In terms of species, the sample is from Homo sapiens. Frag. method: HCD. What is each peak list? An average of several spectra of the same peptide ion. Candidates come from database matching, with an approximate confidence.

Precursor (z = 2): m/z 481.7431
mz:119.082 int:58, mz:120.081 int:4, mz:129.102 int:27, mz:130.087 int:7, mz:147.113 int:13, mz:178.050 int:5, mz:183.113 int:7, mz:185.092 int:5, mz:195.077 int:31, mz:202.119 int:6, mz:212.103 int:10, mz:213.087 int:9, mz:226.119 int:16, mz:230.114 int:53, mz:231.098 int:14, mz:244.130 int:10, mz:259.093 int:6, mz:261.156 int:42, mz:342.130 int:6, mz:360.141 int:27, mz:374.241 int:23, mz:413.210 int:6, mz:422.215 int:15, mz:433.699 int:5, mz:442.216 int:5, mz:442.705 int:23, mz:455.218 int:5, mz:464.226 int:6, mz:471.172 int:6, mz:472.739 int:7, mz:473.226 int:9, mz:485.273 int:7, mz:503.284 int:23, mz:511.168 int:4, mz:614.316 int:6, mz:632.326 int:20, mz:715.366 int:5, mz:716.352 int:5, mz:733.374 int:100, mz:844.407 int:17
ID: TQTEELNK
Confidence in the match: confident, 99%
Other contenders: none
Chemical formula: C39H67N11O17
Calculated monoisotopic mass: 961.4716 Da
Intensity explained: 71%
Cleavages seen: 6 of 7
Order not fixed by the main ion series: T1-Q2
Fragment annotation: y6 = 733.374 | b2 = 230.114 | y2 = 261.156 | internal-TEE = 360.141 | y1-H2O = 129.102 | y4 = 503.284 | y3 = 374.241 | y5 = 632.326 | y7-NH3 = 844.407 | y7-H2O²⁺ = 422.215 | internal-TE = 231.098 | y1 = 147.113 | y2-NH3 = 244.130 | b2-H2O = 212.103 | p-NH3²⁺ = 473.226 | b2-NH3 = 213.087 | p-H2O²⁺ = 472.739 | y4-H2O = 485.273 | y1-NH3 = 130.087 | a2 = 202.119 | internal-EE = 259.093 | internal-TEE-H2O = 342.130 | y5-H2O = 614.316 | y6-H2O = 715.366 | y6-NH3 = 716.352